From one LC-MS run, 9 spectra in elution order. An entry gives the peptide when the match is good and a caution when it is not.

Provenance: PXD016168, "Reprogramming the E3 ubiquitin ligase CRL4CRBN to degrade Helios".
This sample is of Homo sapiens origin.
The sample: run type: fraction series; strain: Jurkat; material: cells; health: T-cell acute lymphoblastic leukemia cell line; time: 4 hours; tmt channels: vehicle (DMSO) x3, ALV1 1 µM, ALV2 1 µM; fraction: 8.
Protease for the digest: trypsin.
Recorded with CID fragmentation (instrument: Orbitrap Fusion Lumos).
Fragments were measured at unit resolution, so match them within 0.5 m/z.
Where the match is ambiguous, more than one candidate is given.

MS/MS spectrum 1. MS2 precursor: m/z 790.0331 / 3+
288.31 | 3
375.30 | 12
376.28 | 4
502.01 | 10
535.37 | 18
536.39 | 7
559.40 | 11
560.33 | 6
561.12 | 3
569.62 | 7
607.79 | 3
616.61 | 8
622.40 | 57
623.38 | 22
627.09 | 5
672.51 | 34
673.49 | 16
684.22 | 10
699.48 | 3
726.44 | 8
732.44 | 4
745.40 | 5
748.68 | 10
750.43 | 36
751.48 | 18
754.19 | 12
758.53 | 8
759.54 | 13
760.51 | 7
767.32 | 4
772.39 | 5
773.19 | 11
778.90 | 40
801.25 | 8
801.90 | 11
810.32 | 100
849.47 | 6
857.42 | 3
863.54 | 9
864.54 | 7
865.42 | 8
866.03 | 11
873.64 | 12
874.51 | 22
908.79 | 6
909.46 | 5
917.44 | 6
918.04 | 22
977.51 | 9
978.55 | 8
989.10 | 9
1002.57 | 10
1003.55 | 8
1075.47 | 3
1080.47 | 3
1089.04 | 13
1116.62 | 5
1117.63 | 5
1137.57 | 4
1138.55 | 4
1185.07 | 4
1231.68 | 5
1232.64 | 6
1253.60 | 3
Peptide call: [TMT6plex]-NSQISNENDC[Carbamidomethyl]NLQSC[Carbamidomethyl]SLR
Confidence: very strong, 99%
Lower-ranked matches: none
Error: +1.2 ppm; Intensity explained: 61%; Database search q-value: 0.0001; Taxon: Homo sapiens; Order taken from the database: N1-Q3, L17-R18
Peak annotations: y2 (288.31); y3 (375.30); y3 M+1 (376.28); b7++ (502.01); y4 (535.37); y4 M+1 (536.39); b3 (559.40); b9++ (616.61); y5 (622.40); y5 M+1 (623.38); y10++ (627.09); b4 (672.51); b4 M+1 (673.49); y11++ (684.22); y6-H2O (732.44); y12++ (748.68); y6 (750.43); y6 M+1 (751.48); b5 (759.54); b5 M+1 (760.51); b12++ (810.32); y7 (863.54); b6 (873.64); b14++ (917.44); y8 (977.51); b7 (1002.57); b8 (1116.62); y9 (1137.57); b9 (1231.68)

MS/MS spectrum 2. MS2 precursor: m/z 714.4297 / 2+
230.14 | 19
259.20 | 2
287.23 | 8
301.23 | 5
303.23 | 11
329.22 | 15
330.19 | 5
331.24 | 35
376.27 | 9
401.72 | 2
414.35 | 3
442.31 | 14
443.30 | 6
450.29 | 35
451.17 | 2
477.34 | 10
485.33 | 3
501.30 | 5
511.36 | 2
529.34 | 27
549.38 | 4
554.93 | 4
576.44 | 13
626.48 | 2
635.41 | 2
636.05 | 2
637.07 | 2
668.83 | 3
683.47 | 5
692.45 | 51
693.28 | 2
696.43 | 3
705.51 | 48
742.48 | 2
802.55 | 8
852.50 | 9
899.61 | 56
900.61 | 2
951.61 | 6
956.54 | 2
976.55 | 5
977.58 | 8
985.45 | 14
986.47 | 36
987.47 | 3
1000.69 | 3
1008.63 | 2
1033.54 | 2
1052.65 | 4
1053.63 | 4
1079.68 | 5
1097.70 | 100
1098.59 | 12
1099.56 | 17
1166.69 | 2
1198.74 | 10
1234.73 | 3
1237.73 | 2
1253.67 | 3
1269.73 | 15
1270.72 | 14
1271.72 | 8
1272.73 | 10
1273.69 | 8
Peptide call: [TMT6plex]-TPTPPEVTK[TMT6plex]
Confidence: very strong, 99%
Lower-ranked matches: none
Error: +0.8 ppm; Intensity explained: 49%; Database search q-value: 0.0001; Taxon: Homo sapiens; Order taken from the database: P5-E6
Peak annotations: a1 (303.23); b1 (331.24); y1 (376.27); y5++ (401.72); y6++ (450.29); y2 (477.34); b3-H2O (511.36); b3 (529.34); y8++ (549.38); y3 (576.44); b4 (626.48); y5 (802.55); b6 (852.50); y6 (899.61); y6 M+1 (900.61); b7 (951.61); y7 (1000.69); b8 (1052.65); y8-H2O (1079.68); y8 (1097.70); y8 M+1 (1098.59)

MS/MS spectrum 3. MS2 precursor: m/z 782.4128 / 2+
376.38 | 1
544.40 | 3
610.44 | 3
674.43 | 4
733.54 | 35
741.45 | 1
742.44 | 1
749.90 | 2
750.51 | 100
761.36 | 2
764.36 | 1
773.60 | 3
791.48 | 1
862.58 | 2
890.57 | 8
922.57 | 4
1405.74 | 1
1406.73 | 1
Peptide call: [TMT6plex]-GGVSGFGVPPASM[Oxidation]R
Confidence: weak, 60%
Lower-ranked matches: something unlisted (weak, 40%)
Peak annotations: y6 (674.43); b7 (791.48); b8 (890.57)

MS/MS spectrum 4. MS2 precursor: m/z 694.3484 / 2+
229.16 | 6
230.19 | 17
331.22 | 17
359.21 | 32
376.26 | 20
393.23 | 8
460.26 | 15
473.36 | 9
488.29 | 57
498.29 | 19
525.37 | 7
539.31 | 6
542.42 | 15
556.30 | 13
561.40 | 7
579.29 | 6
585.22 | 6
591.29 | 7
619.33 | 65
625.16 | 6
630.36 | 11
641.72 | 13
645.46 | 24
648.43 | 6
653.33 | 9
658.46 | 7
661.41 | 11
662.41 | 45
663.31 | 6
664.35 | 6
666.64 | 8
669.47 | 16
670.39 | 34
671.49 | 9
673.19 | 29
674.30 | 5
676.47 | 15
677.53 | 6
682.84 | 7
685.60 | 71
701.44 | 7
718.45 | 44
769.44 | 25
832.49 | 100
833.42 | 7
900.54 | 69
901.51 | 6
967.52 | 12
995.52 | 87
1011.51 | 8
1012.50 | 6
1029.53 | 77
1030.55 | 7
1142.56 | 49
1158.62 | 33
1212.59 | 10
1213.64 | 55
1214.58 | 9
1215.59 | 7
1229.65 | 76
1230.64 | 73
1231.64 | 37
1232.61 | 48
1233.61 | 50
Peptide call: [TMT6plex]-EEMVNYFAR
Confidence: very strong, 99%
Lower-ranked matches: none
Error: +1.3 ppm; Intensity explained: 59%; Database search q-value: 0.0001; Taxon: Homo sapiens; Order taken from the database: none
Peak annotations: y2-NH3 (229.16); a1 (331.22); b1 (359.21); y3-NH3 (376.26); y3 (393.23); a2 (460.26); b2 (488.29); y4-NH3 (539.31); y4 (556.30); a3 (591.29); b3 (619.33); y5-NH3 (653.33); y5 (670.39); y5 M+1 (671.49); parent-H2O++ (685.60); b4 (718.45); y6 (769.44); b5 (832.49); b5 M+1 (833.42); y7 (900.54); y7 M+1 (901.51); a6 (967.52); b6 (995.52); y8-H2O (1011.51); y8 (1029.53); y8 M+1 (1030.55); b7 (1142.56); b8 (1213.64); b8 M+1 (1214.58)

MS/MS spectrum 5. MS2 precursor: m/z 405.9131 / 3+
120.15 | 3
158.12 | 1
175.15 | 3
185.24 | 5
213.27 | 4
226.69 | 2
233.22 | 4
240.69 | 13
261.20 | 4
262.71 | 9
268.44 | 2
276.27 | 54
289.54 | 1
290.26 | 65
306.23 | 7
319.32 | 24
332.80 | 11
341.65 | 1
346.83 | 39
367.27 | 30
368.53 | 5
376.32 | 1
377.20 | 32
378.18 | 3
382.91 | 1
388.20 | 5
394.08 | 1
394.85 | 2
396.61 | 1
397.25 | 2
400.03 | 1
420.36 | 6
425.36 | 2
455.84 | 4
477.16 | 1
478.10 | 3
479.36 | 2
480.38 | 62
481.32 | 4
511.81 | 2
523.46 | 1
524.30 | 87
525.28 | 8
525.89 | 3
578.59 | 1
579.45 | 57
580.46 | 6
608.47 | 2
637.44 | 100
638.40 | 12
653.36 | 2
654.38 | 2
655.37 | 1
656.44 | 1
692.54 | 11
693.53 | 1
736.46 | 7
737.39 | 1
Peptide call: [TMT6plex]-HIVIFAMR
Confidence: very strong, 99%
Lower-ranked matches: none
Error: +1.1 ppm; Intensity explained: 81%; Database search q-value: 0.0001; Taxon: Homo sapiens; Order taken from the database: none
Peak annotations: Imm-F (120.15); y1 (175.15); b2++ (240.69); y4++ (262.71); b3++ (290.26); y2 (306.23); y5++ (319.32); b4++ (346.83); b1 (367.27); y3 (377.20); y3 M+1 (378.18); b5++ (420.36); b6++ (455.84); b2 (480.38); b2 M+1 (481.32); y4 (524.30); y4 M+1 (525.28); b3 (579.45); b3 M+1 (580.46); y5 (637.44); y5 M+1 (638.40); b4 (692.54); b4 M+1 (693.53); y6 (736.46); y6 M+1 (737.39)

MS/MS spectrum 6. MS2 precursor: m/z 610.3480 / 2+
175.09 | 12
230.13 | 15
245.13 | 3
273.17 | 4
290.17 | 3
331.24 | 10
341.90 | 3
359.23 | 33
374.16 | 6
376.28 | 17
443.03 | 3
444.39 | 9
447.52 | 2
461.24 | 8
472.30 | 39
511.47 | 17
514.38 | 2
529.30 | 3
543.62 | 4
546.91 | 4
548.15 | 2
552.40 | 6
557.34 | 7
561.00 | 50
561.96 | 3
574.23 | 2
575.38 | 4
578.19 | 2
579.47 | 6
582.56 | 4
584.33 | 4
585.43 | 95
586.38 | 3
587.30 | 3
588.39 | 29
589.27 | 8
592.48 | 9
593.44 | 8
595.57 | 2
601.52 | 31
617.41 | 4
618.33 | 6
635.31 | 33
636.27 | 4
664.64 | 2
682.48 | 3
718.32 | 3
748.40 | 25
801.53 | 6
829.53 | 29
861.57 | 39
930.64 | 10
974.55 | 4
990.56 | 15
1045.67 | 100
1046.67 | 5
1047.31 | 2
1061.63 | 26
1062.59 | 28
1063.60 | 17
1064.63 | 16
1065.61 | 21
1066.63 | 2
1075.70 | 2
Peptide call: [TMT6plex]-EILPFTDR
Confidence: very strong, 99%
Lower-ranked matches: none
Error: +0.3 ppm; Intensity explained: 59%; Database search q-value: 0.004; Taxon: Homo sapiens; Order taken from the database: none
Peak annotations: y1 (175.09); y2-NH3 (273.17); y2 (290.17); a1 (331.24); b1 (359.23); y3-NH3 (374.16); a2 (444.39); b2 (472.30); a3 (557.34); b3 (585.43); b3 M+1 (586.38); parent-H2O++ (601.52); y5-H2O (617.41); y5-NH3 (618.33); y5 (635.31); y5 M+1 (636.27); b4 (682.48); y6 (748.40); a5 (801.53); b5 (829.53); y7 (861.57); b6 (930.64); b7 (1045.67); b7 M+1 (1046.67)

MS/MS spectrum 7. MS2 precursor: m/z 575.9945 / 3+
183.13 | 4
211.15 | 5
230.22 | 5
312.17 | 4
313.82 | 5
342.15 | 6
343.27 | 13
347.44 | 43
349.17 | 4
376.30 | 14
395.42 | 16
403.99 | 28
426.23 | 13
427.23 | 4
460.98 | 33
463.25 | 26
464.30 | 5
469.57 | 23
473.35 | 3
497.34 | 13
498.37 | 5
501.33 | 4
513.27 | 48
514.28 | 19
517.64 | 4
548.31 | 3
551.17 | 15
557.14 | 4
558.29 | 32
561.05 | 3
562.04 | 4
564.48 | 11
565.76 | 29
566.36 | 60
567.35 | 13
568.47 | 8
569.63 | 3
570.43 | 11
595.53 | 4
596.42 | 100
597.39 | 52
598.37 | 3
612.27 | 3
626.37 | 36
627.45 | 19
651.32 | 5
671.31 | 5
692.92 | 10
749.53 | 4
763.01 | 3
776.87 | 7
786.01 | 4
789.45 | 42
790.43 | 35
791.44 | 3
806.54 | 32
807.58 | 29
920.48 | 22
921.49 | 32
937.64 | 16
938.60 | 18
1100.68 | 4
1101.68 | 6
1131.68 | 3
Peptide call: [TMT6plex]-IPGVPIMYISNHR
Confidence: very strong, 99%
Lower-ranked matches: none
Error: +1.0 ppm; Intensity explained: 61%; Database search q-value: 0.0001; Taxon: Homo sapiens; Order taken from the database: P2-G3, H12-R13
Peak annotations: y2 (312.17); y5++ (313.82); b1 (343.27); b5++ (347.44); y6++ (395.42); b6++ (403.99); y3 (426.23); y3 M+1 (427.23); y7++ (460.98); b7++ (469.57); b3 (497.34); b3 M+1 (498.37); y4 (513.27); y4 M+1 (514.28); b8++ (551.17); y9++ (565.76); b4 (596.42); b4 M+1 (597.39); y5 (626.37); y5 M+1 (627.45); y6 (789.45); b6 (806.54); y7 (920.48); b7 (937.64); b8 (1100.68)

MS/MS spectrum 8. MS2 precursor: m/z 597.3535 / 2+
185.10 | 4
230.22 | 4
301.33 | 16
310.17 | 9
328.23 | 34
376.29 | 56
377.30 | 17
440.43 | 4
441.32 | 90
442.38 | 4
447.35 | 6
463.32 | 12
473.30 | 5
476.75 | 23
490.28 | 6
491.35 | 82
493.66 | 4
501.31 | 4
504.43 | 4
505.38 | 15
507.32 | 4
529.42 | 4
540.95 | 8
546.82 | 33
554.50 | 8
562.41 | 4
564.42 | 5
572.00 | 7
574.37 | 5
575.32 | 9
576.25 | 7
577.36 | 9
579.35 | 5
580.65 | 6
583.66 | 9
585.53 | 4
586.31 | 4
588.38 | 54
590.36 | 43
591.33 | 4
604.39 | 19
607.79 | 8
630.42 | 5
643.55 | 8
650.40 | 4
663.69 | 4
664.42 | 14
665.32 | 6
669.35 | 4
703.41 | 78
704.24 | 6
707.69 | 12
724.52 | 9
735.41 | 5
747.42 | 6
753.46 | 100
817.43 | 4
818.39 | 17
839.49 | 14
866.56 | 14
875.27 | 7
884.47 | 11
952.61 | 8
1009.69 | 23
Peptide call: [Acetyl]-ATLIYVDK[TMT6plex]
Confidence: very strong, 99%
Lower-ranked matches: none
Error: +1.5 ppm; Intensity explained: 62%; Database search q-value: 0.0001; Order taken from the database: T2-L3
Peak annotations: b3-H2O (310.17); b3 (328.23); y1 (376.29); b4 (441.32); b4 M+1 (442.38); y2-H2O (473.30); y2 (491.35); y7++ (540.95); b5-H2O (586.31); parent-H2O++ (588.38); y3 (590.36); y3 M+1 (591.33); b5 (604.39); b6 (703.41); b6 M+1 (704.24); y4-H2O (735.41); y4 (753.46); b7 (818.39); y5 (866.56)

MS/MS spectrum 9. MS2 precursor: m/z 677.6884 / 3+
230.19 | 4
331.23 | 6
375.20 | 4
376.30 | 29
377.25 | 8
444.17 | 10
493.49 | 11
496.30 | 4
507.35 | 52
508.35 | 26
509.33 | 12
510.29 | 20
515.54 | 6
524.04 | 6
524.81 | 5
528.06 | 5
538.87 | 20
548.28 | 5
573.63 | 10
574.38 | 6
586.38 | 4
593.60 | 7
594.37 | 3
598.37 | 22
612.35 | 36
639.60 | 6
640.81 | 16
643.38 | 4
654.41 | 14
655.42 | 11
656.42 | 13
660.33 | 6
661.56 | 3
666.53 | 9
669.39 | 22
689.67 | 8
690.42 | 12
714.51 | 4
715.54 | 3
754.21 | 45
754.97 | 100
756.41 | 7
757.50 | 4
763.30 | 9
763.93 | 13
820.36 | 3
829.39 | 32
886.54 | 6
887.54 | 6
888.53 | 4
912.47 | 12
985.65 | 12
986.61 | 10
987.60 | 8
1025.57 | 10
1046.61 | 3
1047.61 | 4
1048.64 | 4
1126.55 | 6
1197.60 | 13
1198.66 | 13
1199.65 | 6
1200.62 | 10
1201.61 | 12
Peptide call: [TMT6plex]-SGVLGADGVC[Carbamidomethyl]MTFMK[TMT6plex]
Confidence: very strong, 99%
Lower-ranked matches: none
Error: +1.4 ppm; Intensity explained: 31%; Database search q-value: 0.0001; Taxon: Homo sapiens; Order taken from the database: S1-L4, D7-V9, C10-T12
Peak annotations: y1 (376.30); y1 M+1 (377.25); b8++ or y5++ (444.17); b9++ (493.49); y2 (507.35); y7++ or b10++ (573.63); b4 (586.38); b5 (643.38); y3 (654.41); b6 (714.51); b13-H2O++ (754.21); b13++ (763.30); y13++ or b7 (829.39); b9 (985.65); y6 (1046.61)